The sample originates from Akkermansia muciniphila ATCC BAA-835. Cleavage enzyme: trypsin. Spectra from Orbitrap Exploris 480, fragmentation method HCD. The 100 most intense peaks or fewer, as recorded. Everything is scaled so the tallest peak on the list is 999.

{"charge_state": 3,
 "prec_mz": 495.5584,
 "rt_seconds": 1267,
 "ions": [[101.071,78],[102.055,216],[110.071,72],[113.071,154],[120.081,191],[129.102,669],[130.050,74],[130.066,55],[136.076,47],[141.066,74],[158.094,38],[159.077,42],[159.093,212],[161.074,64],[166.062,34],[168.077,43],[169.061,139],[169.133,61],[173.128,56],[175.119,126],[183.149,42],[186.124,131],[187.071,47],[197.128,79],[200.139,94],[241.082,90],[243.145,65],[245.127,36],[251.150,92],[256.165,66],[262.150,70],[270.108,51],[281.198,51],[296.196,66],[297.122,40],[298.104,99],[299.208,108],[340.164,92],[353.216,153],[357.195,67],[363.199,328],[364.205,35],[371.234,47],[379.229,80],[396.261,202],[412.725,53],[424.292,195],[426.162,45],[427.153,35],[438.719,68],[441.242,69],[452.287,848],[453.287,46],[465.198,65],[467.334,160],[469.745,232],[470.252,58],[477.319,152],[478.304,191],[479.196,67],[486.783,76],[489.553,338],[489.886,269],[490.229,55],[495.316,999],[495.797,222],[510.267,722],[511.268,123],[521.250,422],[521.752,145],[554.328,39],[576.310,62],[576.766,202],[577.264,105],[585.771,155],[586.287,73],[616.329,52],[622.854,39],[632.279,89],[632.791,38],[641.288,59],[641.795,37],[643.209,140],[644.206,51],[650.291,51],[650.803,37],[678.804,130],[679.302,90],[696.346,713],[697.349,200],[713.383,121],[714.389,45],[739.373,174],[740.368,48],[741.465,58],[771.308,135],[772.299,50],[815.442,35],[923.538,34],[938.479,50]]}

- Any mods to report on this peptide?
  The answer is no.

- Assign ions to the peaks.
  175.119 y1, 262.150 y2, 363.199 y3, 510.267 y4, 696.346 y5, 412.725 y6(2+), 938.479 y8, 469.745 y8(2+), 521.250 y9(2+), 585.771 y10(2+), 650.291 y11(2+), 678.804 y12(2+), 245.127 y2-NH3, 340.164 y5-NH3(2+), 576.766 y10-H2O(2+), 641.288 y11-H2O(2+), 168.077 b2-H2O, 169.061 b2-NH3, 297.122 b3-H2O, 298.104 b3-NH3, 426.162 b4-H2O, 643.209 b7-H2O, 771.308 b8-H2O, 772.299 b8-NH3, 479.196 b9-H2O(2+), 101.071 a1, 158.094 a2, 489.553 parent-H2O(3+), 159.077 int. GE-CO, 186.124 int. GK, 187.071 int. GE, 243.145 int. GGK, 102.055 immonium E, 120.081 immonium F, 159.093 immonium W, 364.205 y3 iso1, 489.886 parent-H2O(3+) iso1, 511.268 y4 iso1, 521.752 y9(2+) iso1, 577.264 y10-H2O(2+) iso1, 641.795 y11-H2O(2+) iso1, 644.206 b7-H2O iso1, 679.302 y12(2+) iso1, 697.349 y5 iso1

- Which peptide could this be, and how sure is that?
  1) QGEECGGKWFTSR | very high

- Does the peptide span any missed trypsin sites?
  The count is 1, after K8.

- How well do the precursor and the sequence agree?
  Theoretical m/z = 495.5577, thus error = +1.3 ppm.

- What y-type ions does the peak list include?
  y1, y2, y3, y4, y5, y6, y8, y9, y10, y11 and y12.